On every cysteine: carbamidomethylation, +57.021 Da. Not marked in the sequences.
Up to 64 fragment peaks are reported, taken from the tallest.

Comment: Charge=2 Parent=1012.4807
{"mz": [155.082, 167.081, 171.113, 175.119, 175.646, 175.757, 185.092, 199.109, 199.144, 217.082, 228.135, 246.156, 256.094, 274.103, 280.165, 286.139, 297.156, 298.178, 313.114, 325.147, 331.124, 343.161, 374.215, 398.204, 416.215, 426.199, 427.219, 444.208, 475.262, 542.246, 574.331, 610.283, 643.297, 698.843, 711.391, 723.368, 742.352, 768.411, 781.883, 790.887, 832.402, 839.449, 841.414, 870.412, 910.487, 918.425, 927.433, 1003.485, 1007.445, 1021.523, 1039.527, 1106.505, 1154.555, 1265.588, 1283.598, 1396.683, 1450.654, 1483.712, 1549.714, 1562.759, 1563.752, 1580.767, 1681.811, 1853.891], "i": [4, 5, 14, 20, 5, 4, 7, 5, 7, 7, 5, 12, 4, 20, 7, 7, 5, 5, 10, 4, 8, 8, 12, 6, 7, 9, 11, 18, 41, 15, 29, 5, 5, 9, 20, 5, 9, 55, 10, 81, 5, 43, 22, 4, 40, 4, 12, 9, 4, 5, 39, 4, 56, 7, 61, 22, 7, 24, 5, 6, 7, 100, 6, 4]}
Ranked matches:
#1 GIGDTPSLEDEAAGHVTQAR (90%)
Modified residues: none
Chemical formula: C83H134N26O33
Theoretical neutral mass: 2022.9607 Da
Precursor error: -6.8 ppm
Share of listed intensity explained: 92%
Bond coverage: 18 of 19
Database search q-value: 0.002
Measured neutral mass: 2022.947 Da
Labelled peaks:
167.081 → internal-PS-H2O
171.113 → b2
175.119 → y1
185.092 → internal-PS
199.109 → internal-TP
217.082 → internal-DT
228.135 → b3
246.156 → y2
256.094 → internal-GDT-H2O
274.103 → internal-GDT
280.165 → internal-PSL-H2O
286.139 → internal-IGD
298.178 → internal-PSL
325.147 → b4-H2O
343.161 → b4
374.215 → y3
416.215 → a5
426.199 → b5-H2O
427.219 → internal-PSLE
444.208 → b5
475.262 → y4
542.246 → internal-PSLED
574.331 → y5
610.283 → b7-H2O
698.843 → y13 2+
711.391 → y6
723.368 → b8-H2O
768.411 → y7
781.883 → y15-H2O 2+
790.887 → y15 2+
832.402 → y16-H2O 2+
839.449 → y8
841.414 → y16 2+
910.487 → y9
918.425 → y18-H2O 2+
927.433 → y18 2+
1003.485 → p-H2O 2+
1021.523 → y10-H2O
1039.527 → y10
1154.555 → y11
1265.588 → y12-H2O
1283.598 → y12
1396.683 → y13
1450.654 → b15
1483.712 → y14
1549.714 → b16
1562.759 → y15-H2O
1563.752 → y15-NH3
1580.767 → y15
1681.811 → y16

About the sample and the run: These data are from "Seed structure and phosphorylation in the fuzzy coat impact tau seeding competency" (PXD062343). The sample was taken from Homo sapiens. The study asks how tau filament core structure and phosphorylation of the disordered fuzzy coat affect tau seeding in primary neurons and mice. For the proteomics part, tau was phosphorylated in vitro with single kinases (CK1 delta, GSK3 beta, SAPK4) or a combination of all three. Excised gel bands were analysed by LC-MS/MS to map phosphorylation sites against untreated tau, with one run per treatment. Experimental condition: treatment: SAPK4 (MAPK13) kinase. Peptides were produced with trypsin as the protease. Instrument: Orbitrap Exploris 480 (fragmentation by HCD).